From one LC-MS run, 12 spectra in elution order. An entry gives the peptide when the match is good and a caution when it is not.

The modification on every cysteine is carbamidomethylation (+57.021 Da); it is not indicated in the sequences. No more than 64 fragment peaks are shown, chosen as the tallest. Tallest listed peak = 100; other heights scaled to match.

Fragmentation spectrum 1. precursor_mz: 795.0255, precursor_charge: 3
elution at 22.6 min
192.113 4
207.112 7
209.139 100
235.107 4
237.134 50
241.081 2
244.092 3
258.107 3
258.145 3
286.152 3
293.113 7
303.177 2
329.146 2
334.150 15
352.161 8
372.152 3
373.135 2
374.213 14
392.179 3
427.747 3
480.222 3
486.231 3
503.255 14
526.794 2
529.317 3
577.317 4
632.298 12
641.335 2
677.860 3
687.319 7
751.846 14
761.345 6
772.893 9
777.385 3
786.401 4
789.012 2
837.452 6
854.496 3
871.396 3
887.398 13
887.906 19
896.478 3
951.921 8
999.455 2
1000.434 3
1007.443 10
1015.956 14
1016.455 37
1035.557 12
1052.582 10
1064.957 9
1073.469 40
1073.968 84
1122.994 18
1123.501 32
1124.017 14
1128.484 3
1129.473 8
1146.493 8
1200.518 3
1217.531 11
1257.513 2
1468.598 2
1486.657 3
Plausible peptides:
#1 HVDQEAAEERAEQQEEEAQR isolated at M+1, 0.99
Theoretical neutral mass: 2381.0480 Da
Intensity explained: 83%
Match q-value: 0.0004
Organism: Leishmania mexicana
Order not shown by the fragments: A6-E8, E12-Q14, Q19-R20
Fragment annotation:
209.14  a2
237.13  b2
244.09  int. DQ
258.11  int. QE
286.15  y2-NH3
303.18  y2
329.15  int. QEA
334.15  b3-H2O
352.16  b3
373.14  int. DQE
374.21  y3
480.22  b4
486.23  y4-NH3
503.26  y4
632.30  y5
687.32  y11²⁺
751.85  y12²⁺
761.35  y6
789.01  prec-NH3³⁺
871.40  y7-H2O
887.40  y15²⁺
887.91  y15²⁺ isotope
951.92  y16²⁺
999.46  y8-H2O
1000.43  y8-NH3
1007.44  y17-NH3²⁺
1015.96  y17²⁺
1016.46  y17²⁺ isotope
1064.96  y18-NH3²⁺
1073.47  y18²⁺
1073.97  y18²⁺ isotope
1122.99  y19²⁺
1123.50  y19²⁺ isotope
1128.48  y9-H2O
1129.47  y9-NH3
1146.49  y9
1200.52  y10-NH3
1217.53  y10

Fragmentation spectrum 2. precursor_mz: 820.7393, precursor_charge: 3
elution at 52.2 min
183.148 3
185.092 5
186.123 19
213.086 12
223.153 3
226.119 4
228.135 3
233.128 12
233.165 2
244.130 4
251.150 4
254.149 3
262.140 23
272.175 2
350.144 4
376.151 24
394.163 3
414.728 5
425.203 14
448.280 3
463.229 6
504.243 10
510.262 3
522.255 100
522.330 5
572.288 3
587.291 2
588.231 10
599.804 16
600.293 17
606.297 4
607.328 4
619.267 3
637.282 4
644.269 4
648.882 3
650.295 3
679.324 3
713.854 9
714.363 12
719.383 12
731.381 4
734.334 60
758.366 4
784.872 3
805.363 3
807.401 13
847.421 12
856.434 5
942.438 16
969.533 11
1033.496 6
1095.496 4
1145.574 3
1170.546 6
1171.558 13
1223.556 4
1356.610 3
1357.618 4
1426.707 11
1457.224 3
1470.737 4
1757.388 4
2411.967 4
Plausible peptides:
#1 AGKPDHLHIGGDVEWIPDPYDK isolated at M+1, 0.98
Theoretical neutral mass: 2458.1917 Da
Intensity explained: 68%
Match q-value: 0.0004
Organism: Leishmania mexicana
Order not shown by the fragments: A1-H6, G10-D12, V13-E14, D21-K22
Fragment annotation:
185.09  int. PD-CO
186.12  int. GK
213.09  int. PD
223.15  int. HL-CO
226.12  b5-H2O²⁺
228.14  int. IGG
244.13  y2-H2O
251.15  int. HL
262.14  y2
350.14  int. PDH
376.15  int. DPY
425.20  y3
463.23  int. PDHL
504.24  y4-H2O
522.26  y4
588.23  int. PDPYD
599.80  b12²⁺
606.30  b6
619.27  y5-H2O
637.28  y5
713.85  b14²⁺
719.38  b7
734.33  y6
847.42  y7
856.43  b8
969.53  b9
1033.50  y8
1426.71  b14

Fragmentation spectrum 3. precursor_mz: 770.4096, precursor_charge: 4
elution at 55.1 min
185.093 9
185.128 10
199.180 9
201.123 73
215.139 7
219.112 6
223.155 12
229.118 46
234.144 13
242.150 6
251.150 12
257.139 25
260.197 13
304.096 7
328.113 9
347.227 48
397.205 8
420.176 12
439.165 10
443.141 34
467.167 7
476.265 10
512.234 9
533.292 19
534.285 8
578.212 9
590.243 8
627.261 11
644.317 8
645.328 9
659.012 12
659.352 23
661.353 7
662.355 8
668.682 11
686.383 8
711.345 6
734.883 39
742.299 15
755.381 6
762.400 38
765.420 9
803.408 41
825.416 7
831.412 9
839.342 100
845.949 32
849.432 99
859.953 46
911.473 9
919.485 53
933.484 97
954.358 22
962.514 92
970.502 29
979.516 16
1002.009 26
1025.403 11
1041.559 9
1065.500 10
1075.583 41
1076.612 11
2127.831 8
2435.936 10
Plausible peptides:
#1 ALGADRVTGEINRDHLFHLLSTQGESLK isolated at M+1, 0.99
Theoretical neutral mass: 3076.6054 Da
Intensity explained: 52%
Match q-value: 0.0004
Organism: Leishmania mexicana
Order not shown by the fragments: A1-L2, A4-E10, I11-D14, L27-K28
Fragment annotation:
185.13  b2
201.12  int. VT
223.16  int. HL-CO
242.15  b3
251.15  int. HL
260.20  y2
347.23  y3
476.27  y4
533.29  y5
644.32  y6-NH3
661.35  y6
662.36  y6 isotope
734.88  b14²⁺
762.40  y7
803.41  b15²⁺
831.41  y8-H2O
849.43  y8
859.95  b16²⁺
933.48  b17²⁺
962.51  y9
970.50  b10
1002.01  b18²⁺

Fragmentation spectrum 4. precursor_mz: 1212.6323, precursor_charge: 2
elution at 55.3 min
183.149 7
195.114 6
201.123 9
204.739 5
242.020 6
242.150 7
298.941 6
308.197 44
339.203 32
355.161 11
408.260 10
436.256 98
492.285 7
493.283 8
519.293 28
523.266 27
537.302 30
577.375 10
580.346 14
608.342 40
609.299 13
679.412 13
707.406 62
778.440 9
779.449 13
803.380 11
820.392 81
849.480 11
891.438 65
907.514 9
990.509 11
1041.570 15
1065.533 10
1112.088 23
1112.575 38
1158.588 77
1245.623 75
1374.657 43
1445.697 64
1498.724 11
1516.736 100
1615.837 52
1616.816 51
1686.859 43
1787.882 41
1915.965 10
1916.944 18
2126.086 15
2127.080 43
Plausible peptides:
#1 SLPPLQTAVAAESPAVAPNPSYSR isolated at M+1, 0.95
Theoretical neutral mass: 2422.2492 Da
Intensity explained: 74%
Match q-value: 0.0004
Organism: Leishmania mexicana
Order not shown by the fragments: S1-L2, P4-L5, P14-A15, P18-N19, P20-R24
Fragment annotation:
195.11  int. PP
201.12  b2
242.15  int. LQ
308.20  int. LPP
339.20  int. PLQ
436.26  int. PPLQ
537.30  int. PPLQT
608.34  int. PPLQTA
609.30  y5
803.38  y7-NH3
820.39  y7
891.44  y8
907.51  b9
990.51  y9
1112.09  y22²⁺
1158.59  y11
1245.62  y12
1374.66  y13
1445.70  y14
1498.72  y15-H2O
1516.74  y15
1615.84  y16
1686.86  y17
1787.88  y18
1915.97  y19
2126.09  y21
2127.08  y21 isotope

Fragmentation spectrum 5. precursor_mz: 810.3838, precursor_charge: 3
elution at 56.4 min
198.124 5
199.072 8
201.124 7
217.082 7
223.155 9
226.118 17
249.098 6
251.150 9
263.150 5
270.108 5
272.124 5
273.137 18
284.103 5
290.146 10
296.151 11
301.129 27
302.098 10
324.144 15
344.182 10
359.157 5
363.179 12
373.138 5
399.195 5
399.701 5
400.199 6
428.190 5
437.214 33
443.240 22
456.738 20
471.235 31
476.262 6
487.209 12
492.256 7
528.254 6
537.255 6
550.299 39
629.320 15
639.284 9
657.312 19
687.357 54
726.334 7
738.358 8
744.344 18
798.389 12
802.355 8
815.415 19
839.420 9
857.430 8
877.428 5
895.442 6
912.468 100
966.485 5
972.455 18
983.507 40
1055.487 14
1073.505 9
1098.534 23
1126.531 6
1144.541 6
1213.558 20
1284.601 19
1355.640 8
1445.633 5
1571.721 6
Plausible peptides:
#1 AVYHWSLDTAADDAPQHIFDR isolated at M+1, 0.99
Theoretical neutral mass: 2427.1244 Da
Intensity explained: 94%
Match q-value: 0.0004
Organism: Leishmania mexicana
Order not shown by the fragments: A1-H4, D20-R21
Fragment annotation:
198.12  int. PQ-CO
199.07  int. DT-H2O
201.12  int. SL
217.08  int. DT
223.16  int. HI-CO
226.12  int. PQ
251.15  int. HI
273.14  int. YH-CO
290.15  y2
296.15  int. HW-CO
301.13  int. YH
302.10  int. ADD
324.14  int. HW
344.18  y5²⁺
359.16  int. DTAA
363.18  int. PQH
373.14  int. AADD
399.70  y6-NH3²⁺
400.20  int. VYH
437.21  y3
443.24  a4
456.74  y7²⁺
471.24  b4
476.26  int. PQHI
487.21  int. YHW
492.26  y8²⁺
528.25  b9-H2O²⁺
537.26  b9²⁺
550.30  y4
629.32  a5
657.31  b5
687.36  y5
726.33  b6-H2O
738.36  int. PQHIFD
744.34  b6
798.39  y6-NH3
815.42  y6
839.42  b7-H2O
857.43  b7
895.44  y7-NH3
912.47  y7
966.49  y8-NH3
972.46  b8
983.51  y8
1055.49  b9-H2O
1073.51  b9
1098.53  y9
1126.53  b10-H2O
1144.54  b10
1213.56  y10
1284.60  y11
1355.64  y12
1445.63  b13
1571.72  y14

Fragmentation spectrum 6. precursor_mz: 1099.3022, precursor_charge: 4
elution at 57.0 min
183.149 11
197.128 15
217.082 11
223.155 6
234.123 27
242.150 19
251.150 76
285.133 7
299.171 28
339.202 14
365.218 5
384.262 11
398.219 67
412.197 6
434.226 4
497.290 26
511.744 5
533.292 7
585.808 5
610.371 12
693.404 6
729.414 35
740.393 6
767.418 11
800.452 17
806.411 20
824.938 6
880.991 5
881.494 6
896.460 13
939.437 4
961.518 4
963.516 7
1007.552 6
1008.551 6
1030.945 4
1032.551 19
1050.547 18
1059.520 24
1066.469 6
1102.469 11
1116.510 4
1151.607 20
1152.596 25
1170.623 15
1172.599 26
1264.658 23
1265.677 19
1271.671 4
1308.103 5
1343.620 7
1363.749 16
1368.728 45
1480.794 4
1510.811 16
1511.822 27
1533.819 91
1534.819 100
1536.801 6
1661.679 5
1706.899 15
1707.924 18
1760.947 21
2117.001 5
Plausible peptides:
#1 LQGIPQSAPQRVESHDDEEPEEAAAPLQPVLYEAHEAALR isolated at M+3, 0.75
#2 LQGIPQSAPQ(deam)RVESHDDEEPEEAAAPLQPVLYEAHEAALR isolated at M+2, 0.05
#3 LQGIPQ(deam)SAPQRVESHDDEEPEEAAAPLQPVLYEAHEAALR isolated at M+2, 0.05
Deamidation and a 13C precursor both add about 1 Da.
Organism: Leishmania mexicana
Fragment annotation, taking the likeliest candidate:
242.15  b2
299.17  b3
339.20  int. IPQ
740.39  y13-NH3²⁺
767.42  y7
806.41  b15-NH3²⁺
896.46  y8
1059.52  y9
1172.60  y10
1271.67  y11
1368.73  y12
1706.90  y15
1760.95  y16-NH3
2117.00  b19

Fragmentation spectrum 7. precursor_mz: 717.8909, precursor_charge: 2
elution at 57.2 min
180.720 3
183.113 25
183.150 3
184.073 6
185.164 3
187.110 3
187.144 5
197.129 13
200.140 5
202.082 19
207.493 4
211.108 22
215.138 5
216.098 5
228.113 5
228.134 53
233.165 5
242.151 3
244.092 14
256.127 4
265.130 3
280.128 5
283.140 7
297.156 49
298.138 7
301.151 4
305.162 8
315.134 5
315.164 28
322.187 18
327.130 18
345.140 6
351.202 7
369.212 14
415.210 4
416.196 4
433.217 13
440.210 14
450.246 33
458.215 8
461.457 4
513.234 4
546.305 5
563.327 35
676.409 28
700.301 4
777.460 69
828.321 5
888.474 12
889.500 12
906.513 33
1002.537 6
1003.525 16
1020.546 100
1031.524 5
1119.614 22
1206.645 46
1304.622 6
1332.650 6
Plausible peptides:
#1 LNSVNETLLQFR isolated at M+1, 0.99
Theoretical neutral mass: 1432.7674 Da
Intensity explained: 76%
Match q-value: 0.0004
Organism: Leishmania mexicana
Order not shown by the fragments: L1-N2, N5-E6, F11-R12
Fragment annotation:
184.07  int. NS-H2O
187.14  int. TL-CO
197.13  int. TL-H2O
200.14  a2
202.08  int. NS
211.11  b2-NH3
215.14  int. TL
216.10  int. NE-CO
228.13  b2
242.15  int. LQ
244.09  int. NE
283.14  int. NSV-H2O
297.16  b3-H2O
298.14  b3-NH3
301.15  int. NSV
305.16  y2-NH3
315.16  b3
322.19  y2
327.13  int. NET-H2O
345.14  int. NET
433.22  y3-NH3
450.25  y3
546.31  y4-NH3
563.33  y4
676.41  y5
777.46  y6
1002.54  y8-H2O
1003.53  y8-NH3
1020.55  y8
1119.61  y9
1206.65  y10

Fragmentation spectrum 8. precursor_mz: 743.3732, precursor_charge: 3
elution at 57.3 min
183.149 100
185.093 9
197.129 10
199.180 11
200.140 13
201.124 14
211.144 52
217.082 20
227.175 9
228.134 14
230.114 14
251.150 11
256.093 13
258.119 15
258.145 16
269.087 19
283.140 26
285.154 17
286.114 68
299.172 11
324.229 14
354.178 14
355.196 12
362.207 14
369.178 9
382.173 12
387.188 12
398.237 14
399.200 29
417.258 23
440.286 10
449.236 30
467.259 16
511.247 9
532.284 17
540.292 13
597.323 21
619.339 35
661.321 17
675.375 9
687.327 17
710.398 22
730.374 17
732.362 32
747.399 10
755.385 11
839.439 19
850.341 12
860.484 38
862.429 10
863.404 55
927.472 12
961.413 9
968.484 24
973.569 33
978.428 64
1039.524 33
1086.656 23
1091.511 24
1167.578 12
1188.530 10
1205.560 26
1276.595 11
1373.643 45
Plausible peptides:
#1 SGLPILGTDPANIDMAEDRNK isolated at M+1, 0.99
Theoretical neutral mass: 2226.0950 Da
Intensity explained: 35%
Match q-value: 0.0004
Organism: Leishmania mexicana
Order not shown by the fragments: S1-L3, I5-D9, R19-K21
Fragment annotation:
258.15  b3
283.14  int. PAN
299.17  int. ANI
324.23  int. LPI
355.20  b4
387.19  int. LGTD
417.26  y3
511.25  int. PANID
532.28  y4
597.32  int. PILGTD
661.32  y5
687.33  y12²⁺
732.36  y6
863.40  y7
961.41  y8-NH3
978.43  y8
1091.51  y9
1188.53  y10-NH3
1205.56  y10
1276.60  y11
1373.64  y12

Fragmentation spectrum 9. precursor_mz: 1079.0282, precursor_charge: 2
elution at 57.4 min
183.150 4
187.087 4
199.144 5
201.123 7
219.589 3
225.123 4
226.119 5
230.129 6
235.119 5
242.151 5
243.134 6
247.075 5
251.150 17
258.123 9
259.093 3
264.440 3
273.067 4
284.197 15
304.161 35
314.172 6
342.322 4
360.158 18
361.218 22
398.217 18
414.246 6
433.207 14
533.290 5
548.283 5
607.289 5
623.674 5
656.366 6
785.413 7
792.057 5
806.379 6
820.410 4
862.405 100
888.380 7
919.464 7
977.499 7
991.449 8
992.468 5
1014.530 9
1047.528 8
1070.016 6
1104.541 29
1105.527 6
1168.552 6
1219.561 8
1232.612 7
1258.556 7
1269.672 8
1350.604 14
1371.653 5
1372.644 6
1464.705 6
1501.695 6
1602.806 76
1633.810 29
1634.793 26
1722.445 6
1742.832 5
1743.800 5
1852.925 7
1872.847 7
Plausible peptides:
#1 KRELEELLQ(deam)EYYEEER, 0.50
#2 KRELEELLQEYYEEER isolated at M+1, 0.25
#3 none of these, 0.25
Deamidation and a 13C precursor both add about 1 Da.
Fragment annotation, taking the likeliest candidate:
304.16  y2
414.25  b3
433.21  y3
656.37  b5
785.41  b6
888.38  y6
1070.02  prec-H2O²⁺
1269.67  b10
1372.64  y10
1501.70  y11
1743.80  y13
1872.85  y14

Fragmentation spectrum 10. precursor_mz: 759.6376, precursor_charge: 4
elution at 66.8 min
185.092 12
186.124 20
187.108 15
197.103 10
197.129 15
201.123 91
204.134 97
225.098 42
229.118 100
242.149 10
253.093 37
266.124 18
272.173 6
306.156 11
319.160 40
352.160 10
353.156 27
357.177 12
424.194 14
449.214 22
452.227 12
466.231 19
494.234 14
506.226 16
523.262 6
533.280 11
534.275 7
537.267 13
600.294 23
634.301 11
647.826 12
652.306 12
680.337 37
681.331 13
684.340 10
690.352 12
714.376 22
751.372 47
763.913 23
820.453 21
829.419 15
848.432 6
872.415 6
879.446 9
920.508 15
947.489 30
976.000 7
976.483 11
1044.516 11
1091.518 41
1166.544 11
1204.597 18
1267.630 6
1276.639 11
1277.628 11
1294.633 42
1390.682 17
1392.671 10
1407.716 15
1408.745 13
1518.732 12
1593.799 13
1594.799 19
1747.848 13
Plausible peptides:
#1 VEVSHQAPVHDLQWLPDRLEFAFDGK isolated at M+2, 0.95
Theoretical neutral mass: 3032.5145 Da
Intensity explained: 74%
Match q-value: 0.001
Organism: Leishmania mexicana
Order not shown by the fragments: V1-E2, V3-Q6, H10-D11, L12-Q13, P16-D17, R18-E20, G25-K26
Fragment annotation:
186.12  y2-H2O
187.11  y2-NH3
197.10  int. SH-CO
197.13  int. PV
201.12  a2
204.13  y2
225.10  int. SH
229.12  b2
242.15  int. LQ
253.09  int. HD
266.12  int. HQ
319.16  y3
352.16  int. VHD
353.16  int. SHQ
357.18  int. DLQ
424.19  int. SHQA
449.21  int. PVHD
452.23  int. VSHQ
466.23  y4
494.23  int. HDLQ
533.28  y9-NH3²⁺
534.28  b5-H2O
537.27  y5
600.29  b11²⁺
647.83  y11²⁺
680.34  b6
684.34  y6
690.35  int. PVHDLQ
751.37  b7
848.43  b8
947.49  b9
976.48  b17²⁺
1276.64  y11-H2O
1277.63  y11-NH3
1294.63  y11
1390.68  y12-NH3
1407.72  y12
1593.80  y13
1594.80  y13 isotope

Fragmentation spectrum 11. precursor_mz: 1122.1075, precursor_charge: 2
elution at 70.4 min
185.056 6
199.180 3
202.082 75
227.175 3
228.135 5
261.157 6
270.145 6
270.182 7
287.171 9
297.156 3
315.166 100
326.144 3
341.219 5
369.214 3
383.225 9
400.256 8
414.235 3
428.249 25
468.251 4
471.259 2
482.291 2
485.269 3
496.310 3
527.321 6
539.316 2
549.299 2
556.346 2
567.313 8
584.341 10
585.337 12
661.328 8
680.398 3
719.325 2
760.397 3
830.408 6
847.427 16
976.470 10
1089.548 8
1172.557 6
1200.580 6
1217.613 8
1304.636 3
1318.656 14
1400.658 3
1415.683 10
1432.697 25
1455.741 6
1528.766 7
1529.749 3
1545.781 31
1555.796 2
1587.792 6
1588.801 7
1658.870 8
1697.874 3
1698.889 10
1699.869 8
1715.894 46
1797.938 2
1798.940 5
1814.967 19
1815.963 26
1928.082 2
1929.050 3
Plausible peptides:
#1 SNLLVGILNTQLESVREDNK isolated at M+1, 0.99
Theoretical neutral mass: 2241.1965 Da
Intensity explained: 84%
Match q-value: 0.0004
Organism: Leishmania mexicana
Order not shown by the fragments: S1-N2, R16-D18, N19-K20
Fragment annotation:
185.06  b2-NH3
199.18  int. LL-CO
202.08  b2
227.18  int. LL
228.14  int. NL
261.16  y2
270.18  int. LVG
287.17  a3
297.16  b3-H2O
315.17  b3
341.22  int. NLL
400.26  a4
428.25  b4
527.32  b5
556.35  a6
567.31  b6-NH3
584.34  b6
661.33  y5
680.40  b7-NH3
760.40  y6
830.41  y7-NH3
847.43  y7
976.47  y8
1089.55  y9
1200.58  y10-NH3
1217.61  y10
1318.66  y11
1415.68  y12-NH3
1432.70  y12
1528.77  y13-NH3
1545.78  y13
1658.87  y14
1697.87  y15-H2O
1698.89  y15-NH3
1715.89  y15
1797.94  y16-NH3
1798.94  y16-NH3 isotope
1814.97  y16
1815.96  y16 isotope
1928.08  y17

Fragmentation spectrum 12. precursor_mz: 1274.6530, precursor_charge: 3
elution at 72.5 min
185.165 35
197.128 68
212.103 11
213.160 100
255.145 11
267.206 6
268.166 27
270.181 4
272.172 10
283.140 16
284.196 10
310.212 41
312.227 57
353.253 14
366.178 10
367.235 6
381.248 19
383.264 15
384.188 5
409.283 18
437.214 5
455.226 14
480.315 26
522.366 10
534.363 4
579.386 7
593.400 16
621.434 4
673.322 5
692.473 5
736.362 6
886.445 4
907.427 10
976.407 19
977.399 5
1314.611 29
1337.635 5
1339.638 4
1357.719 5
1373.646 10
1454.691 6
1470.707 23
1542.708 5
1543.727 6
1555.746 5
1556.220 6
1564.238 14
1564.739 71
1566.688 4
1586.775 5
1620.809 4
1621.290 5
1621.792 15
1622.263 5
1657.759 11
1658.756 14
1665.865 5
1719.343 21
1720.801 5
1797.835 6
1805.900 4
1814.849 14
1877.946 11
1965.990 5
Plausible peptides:
#1 VLVAPVLPGGATAFAN(deam)VALEDVEDRPLQPCWCTPR isolated at M+2, 0.85
#2 none of these, 0.15
Theoretical neutral mass: 3818.9124 Da
Intensity explained: 73%
Organism: Leishmania mexicana
Order not shown by the fragments: V1-L2, P8-A13, F14-D21, V22-D24, P26-Q28, P29-T33, P34-R35
Fragment annotation:
185.17  a2
197.13  int. PV
212.10  int. PGG
213.16  b2
255.15  y2-NH3
268.17  int. VAP
272.17  y2
283.14  int. PGGA
284.20  int. LVA
310.21  int. PVL
312.23  b3
367.24  int. VAPV
381.25  int. LVAP
383.26  b4
384.19  int. PGGAT
455.23  int. PGGATA
480.32  b5
579.39  b6
692.47  b7
907.43  y14²⁺
976.41  y7
1314.61  y10
1337.64  y22²⁺
1470.71  y11
1555.75  y28-H2O²⁺
1556.22  y28-NH3²⁺
1564.74  y28²⁺
1621.29  y29²⁺
1621.79  y29²⁺ isotope
1719.34  y31²⁺

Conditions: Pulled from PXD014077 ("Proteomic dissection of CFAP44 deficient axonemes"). This sample is of Leishmania mexicana MHOM/GT/2001/U1103 origin. Experimental condition: strain: MHOM/GT/2001/U1103 Cas9 T7; material: flagellar skeletons (axonemes) of promastigotes; genotype: parental (Cas9 T7); extract: detergent- and salt-insoluble flagellar skeleton fraction. The protease used was trypsin. Fragmentation by HCD; spectra measured on Q Exactive.